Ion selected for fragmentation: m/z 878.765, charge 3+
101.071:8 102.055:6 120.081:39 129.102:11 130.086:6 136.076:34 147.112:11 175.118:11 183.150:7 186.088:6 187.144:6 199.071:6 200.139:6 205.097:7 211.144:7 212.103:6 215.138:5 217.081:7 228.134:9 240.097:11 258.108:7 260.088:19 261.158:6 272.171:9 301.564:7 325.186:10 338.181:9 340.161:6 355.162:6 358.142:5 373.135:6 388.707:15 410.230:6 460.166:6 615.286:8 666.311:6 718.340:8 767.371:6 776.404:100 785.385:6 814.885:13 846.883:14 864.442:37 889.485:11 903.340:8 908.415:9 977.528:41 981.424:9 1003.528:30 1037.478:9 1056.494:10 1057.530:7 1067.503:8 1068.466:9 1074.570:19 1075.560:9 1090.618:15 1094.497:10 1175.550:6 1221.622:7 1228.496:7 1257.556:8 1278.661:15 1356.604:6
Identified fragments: 175.118 y1; 338.181 y2; 776.404 y6; 388.707 y6++; 889.485 y7; 1003.528 y8; 1074.570 y9; 1221.622 y10; 1278.661 y11; 666.311 b6; 1037.478 b9; 1094.497 b10; 1257.556 b11; 1057.530 y9-NH3; 183.150 internal-LP-CO; 186.088 internal-AN; 199.071 internal-DT-H2O; 200.139 internal-NL-CO; 205.097 internal-GF; 211.144 internal-LP; 212.103 internal-PN; 217.081 internal-DT; 228.134 internal-NL; 325.186 internal-NLP; 340.161 internal-PNQ; 101.071 imm Q; 102.055 imm E; 120.081 imm F; 136.076 imm Y
Proposed sequence: YGDTTKELEGYVGFANLPNQVYR
Certainty: 99%
Close rivals: none found
Mods: none
Formula: C119H176N30O38
Monoisotopic mass: 2633.2762 Da
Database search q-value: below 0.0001
Observed mass: 2633.273 Da
Order not fixed by the main ion series: Y1-K6, E7-E9, P18-V21

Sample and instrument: Sampled organism(s): Dreissena rostriformis bugensis. Recorded for this sample: material: digestive gland. Enzyme: trypsin. What were the spectra measured on? Q Exactive HF-X.